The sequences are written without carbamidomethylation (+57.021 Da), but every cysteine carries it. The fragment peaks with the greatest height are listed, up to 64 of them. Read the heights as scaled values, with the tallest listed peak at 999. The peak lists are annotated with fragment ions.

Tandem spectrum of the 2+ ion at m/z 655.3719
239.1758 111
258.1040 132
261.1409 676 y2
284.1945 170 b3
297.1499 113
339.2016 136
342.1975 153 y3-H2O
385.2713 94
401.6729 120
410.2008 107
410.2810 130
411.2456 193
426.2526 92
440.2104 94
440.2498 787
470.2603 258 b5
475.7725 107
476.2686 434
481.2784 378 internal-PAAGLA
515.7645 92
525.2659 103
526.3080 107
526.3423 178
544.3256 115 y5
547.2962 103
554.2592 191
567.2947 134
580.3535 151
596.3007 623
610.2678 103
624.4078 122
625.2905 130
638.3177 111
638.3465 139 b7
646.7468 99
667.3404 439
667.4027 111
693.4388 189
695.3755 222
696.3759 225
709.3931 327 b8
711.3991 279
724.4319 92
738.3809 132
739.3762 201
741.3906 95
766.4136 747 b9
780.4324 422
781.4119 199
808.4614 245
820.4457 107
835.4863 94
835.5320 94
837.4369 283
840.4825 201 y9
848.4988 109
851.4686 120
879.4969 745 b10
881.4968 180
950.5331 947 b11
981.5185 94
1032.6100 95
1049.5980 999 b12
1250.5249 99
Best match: VLAADPAAGLAVLE
Confidence: 99%
Mods: none | Molecular formula: C59H100N14O19 | Calculated mass: 1308.7289 Da | Precursor mass error: +0.3 ppm | Intensity explained: 39% | Backbone bonds with an ion: 8 of 13 | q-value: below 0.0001 | Protein match: N-acetylmuramate/N-acetylglucosamine kinase (amgK, Q9A2M2) | Taxon: Caulobacter vibrioides | Neutral mass: 1308.729 Da | Cleavage: one end was not made by the enzyme | Order not shown by the fragments: V1-A3, A4-D5, P6-A7, L13-E14

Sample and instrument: The sample analysed here came from Caulobacter vibrioides NA1000. Conditions of this sample: strain: NA1000; medium: PYE. The sample was digested using trypsin. Mass spectrometer: timsTOF Pro.